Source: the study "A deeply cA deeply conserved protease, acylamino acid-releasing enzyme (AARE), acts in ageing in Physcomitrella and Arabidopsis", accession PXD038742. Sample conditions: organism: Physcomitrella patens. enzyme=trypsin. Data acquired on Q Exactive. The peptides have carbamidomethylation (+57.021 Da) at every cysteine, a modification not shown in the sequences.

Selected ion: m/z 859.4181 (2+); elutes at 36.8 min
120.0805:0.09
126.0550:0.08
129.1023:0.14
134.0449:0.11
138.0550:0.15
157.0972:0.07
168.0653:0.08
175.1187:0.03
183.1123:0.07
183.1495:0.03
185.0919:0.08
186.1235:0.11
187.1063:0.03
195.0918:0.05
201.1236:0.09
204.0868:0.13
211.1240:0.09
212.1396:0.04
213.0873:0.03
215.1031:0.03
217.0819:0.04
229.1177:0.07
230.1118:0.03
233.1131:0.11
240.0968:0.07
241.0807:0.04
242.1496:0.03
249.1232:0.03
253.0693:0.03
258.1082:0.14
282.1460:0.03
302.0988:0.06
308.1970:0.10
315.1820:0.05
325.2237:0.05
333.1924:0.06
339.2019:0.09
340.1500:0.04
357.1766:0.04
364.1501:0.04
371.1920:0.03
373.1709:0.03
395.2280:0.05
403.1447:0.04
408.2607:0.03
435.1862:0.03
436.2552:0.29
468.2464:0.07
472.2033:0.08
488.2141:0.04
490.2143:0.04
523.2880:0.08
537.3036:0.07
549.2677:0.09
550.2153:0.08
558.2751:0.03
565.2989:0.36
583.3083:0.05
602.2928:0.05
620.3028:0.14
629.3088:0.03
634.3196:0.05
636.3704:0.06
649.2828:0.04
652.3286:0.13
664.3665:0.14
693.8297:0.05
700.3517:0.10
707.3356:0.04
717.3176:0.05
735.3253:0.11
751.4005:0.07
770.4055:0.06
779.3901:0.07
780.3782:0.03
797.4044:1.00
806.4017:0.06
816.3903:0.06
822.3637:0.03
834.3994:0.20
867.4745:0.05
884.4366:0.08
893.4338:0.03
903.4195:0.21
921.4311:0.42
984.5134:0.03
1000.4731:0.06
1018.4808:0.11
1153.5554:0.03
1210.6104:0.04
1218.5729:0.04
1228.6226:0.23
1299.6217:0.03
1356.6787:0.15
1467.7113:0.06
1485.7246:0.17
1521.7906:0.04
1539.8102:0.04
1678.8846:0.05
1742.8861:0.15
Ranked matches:
#1 GKFTDADVSPPLQEVD, 0.99
Mods: none; Chemical formula: C75H116N18O28; Precursor error: +0.6 ppm; Explained intensity: 72%; Cleavages seen: 13 of 15; Neutral mass: 1716.822 Da; Order not fixed by the main ion series: G1-K2, T4-D5
Fragment annotation: 120.0805 F immonium | 134.0449 y1+ | 157.0972 internal SP-CO | 185.0919 internal SP | 186.1235 b2+ | 187.1063 internal VS | 201.1236 internal EV-CO | 215.1031 y2-H2O+ | 217.0819 internal TD | 229.1177 internal EV | 230.1118 internal QE-CO | 233.1131 y2+ | 240.0968 internal QE-H2O | 242.1496 internal LQ | 249.1232 internal FT | 258.1082 internal QE | 282.1460 internal SPP | 302.0988 internal DAD | 308.1970 internal PPL | 315.1820 b3-H2O+ | 333.1924 b3+ | 339.2019 internal PLQ | 357.1766 internal QEV | 364.1501 internal FTD | 371.1920 internal LQE | 373.1709 internal ADVS | 395.2280 internal SPPL | 403.1447 internal TDAD | 435.1862 internal FTDA | 436.2552 internal PPLQ | 468.2464 internal PLQE | 472.2033 y4-H2O+ | 490.2143 y4+ | 549.2677 b5+ | 558.2751 b11++ | 565.2989 internal PPLQE | 602.2928 b6-H2O+ | 620.3028 b6+ | 664.3665 internal PPLQEV | 700.3517 y6+ | 707.3356 a7+ | 717.3176 b7-H2O+ | 735.3253 b7+ | 779.3901 y7-H2O+ | 780.3782 y7-NH3+ | 797.4044 y7+ | 806.4017 a8+ | 816.3903 b8-H2O+ | 834.3994 b8+ | 884.4366 y8+ | 893.4338 a9+ | 903.4195 b9-H2O+ | 921.4311 b9+ | 1000.4731 b10-H2O+ | 1018.4808 b10+ | 1210.6104 b12-H2O+ | 1228.6226 b12+ | 1356.6787 b13+ | 1467.7113 b14-H2O+ | 1485.7246 b14+